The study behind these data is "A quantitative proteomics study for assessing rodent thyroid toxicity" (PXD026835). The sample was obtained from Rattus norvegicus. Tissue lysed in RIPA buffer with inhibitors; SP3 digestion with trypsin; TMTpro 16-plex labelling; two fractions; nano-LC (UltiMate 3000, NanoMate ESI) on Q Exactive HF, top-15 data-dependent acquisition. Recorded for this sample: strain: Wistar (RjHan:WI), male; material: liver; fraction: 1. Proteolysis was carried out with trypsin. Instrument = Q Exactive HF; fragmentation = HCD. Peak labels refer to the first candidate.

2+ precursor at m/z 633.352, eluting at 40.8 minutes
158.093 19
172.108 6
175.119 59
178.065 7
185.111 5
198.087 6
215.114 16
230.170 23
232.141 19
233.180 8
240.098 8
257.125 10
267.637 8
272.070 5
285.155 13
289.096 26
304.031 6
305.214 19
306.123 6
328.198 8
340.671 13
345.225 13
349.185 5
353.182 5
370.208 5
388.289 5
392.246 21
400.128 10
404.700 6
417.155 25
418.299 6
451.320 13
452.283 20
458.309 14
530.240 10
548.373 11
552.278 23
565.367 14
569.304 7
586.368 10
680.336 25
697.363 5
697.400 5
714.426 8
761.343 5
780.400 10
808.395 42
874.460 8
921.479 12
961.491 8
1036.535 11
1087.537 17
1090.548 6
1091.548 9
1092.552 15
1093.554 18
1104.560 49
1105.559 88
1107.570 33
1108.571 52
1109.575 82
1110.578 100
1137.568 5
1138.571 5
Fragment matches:
- 175.119: y1
- 232.141: y2
- 345.225: y3
- 458.309: y4
- 586.368: y5
- 714.426: y6
- 874.460: y7
- 392.246: b1
- 552.278: b2
- 680.336: b3
- 808.395: b4
- 921.479: b5
- 158.093: y1-NH3
- 215.114: y2-NH3
- 328.198: y3-NH3
- 697.400: y6-NH3
- 780.400: a4
- 370.208: internal QQL
- 417.155: internal C[Carbamidomethyl]QQ
- 530.240: internal C[Carbamidomethyl]QQL
- 305.214: cleaved tag
Candidate sequences:
#1 [TMTpro]-SC[Carbamidomethyl]QQLIGR - 85%
#2 [TMTpro]-SC[Carbamidomethyl]QQLLGR - 15%
Formula: C46[13C]7H93N15[15N]2O16S
Calculated monoisotopic mass: 1264.6882 Da
Matched intensity: 33%